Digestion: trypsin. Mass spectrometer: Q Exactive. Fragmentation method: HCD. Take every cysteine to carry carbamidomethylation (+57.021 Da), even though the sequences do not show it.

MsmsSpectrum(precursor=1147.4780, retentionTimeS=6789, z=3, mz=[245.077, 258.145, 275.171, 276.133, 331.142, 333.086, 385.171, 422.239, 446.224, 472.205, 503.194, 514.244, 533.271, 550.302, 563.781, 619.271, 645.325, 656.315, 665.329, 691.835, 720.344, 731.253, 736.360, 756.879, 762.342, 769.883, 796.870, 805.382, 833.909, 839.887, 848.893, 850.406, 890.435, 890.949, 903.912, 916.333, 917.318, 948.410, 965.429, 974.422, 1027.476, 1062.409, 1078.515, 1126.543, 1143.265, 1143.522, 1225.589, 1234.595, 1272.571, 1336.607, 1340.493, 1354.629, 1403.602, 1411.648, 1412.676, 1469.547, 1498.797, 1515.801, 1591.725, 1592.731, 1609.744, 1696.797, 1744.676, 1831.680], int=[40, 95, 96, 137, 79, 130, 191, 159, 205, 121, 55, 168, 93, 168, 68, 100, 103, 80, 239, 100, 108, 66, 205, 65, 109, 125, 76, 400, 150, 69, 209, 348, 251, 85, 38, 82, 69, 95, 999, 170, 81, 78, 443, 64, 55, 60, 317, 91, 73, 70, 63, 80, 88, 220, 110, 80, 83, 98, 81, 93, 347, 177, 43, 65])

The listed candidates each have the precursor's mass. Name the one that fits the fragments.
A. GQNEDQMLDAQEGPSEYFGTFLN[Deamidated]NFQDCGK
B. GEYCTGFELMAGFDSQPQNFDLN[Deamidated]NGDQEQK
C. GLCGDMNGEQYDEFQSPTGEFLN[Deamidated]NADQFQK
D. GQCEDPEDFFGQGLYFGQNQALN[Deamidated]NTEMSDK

C fits best. How many b and y ions match? 0 for A, 1 for B, 22 for C and 0 for D.

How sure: fairly high
Annotated peaks:
- 245.077: internal-DE
- 258.145: y2-NH3
- 275.171: y2
- 276.133: internal-FQ
- 331.142: b3
- 333.086: internal-CGD
- 385.171: internal-PTGE
- 422.239: y3
- 503.194: b5
- 533.271: y4-NH3
- 550.302: y4
- 645.325: internal-PTGEFL
- 665.329: y5
- 731.253: b7-NH3
- 736.360: y6
- 796.870: y14-NH3++
- 805.382: y14++
- 839.887: y15-H2O++
- 848.893: y15++
- 850.406: y7
- 903.912: y16-H2O++
- 916.333: b9-H2O
- 917.318: b9-NH3
- 948.410: y8-NH3
- 965.429: y8
- 1062.409: b10
- 1078.515: y9
- 1225.589: y10
- 1336.607: y11-H2O
- 1340.493: b12
- 1354.629: y11
- 1411.648: y12
- 1469.547: b13
- 1591.725: y14-H2O
- 1592.731: y14-NH3
- 1609.744: y14
- 1696.797: y15
- 1744.676: b15
- 1831.680: b16